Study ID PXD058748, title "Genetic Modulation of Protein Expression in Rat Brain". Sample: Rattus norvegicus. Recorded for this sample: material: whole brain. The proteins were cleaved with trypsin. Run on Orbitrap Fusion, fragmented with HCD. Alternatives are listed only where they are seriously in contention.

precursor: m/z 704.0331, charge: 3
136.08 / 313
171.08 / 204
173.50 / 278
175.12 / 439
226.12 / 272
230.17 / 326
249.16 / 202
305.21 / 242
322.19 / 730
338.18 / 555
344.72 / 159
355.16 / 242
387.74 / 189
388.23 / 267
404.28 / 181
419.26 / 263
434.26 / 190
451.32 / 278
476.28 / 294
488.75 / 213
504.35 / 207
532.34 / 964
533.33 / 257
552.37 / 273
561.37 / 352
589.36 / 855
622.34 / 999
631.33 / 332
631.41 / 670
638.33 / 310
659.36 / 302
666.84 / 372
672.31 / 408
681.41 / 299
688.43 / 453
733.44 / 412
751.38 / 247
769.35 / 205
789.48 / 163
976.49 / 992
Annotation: 175.12 = y1 | 388.23 = y4 | 622.34 = y6 | 751.38 = y7 | 976.49 = y9 | 488.75 = y9²⁺ | 419.26 = b2 | 532.34 = b3 | 631.41 = b4 | 688.43 = b5 | 789.48 = b6 | 504.35 = a3 | 355.16 = internal EPQ | 305.21 = tag ion
Putative peptide: (tmtpro)-GGLVGTSEEPQEPHGGVR
Conf.: secure, 99%
Modified residues: a TMTpro tag on the N-terminus
Chemical formula: C83[13C]7H145N25[15N]2O31
Precursor error: -0.0 ppm
Explained intensity: 43%
Protein's organism: Rattus norvegicus
Precursor neutral mass: 2109.077 Da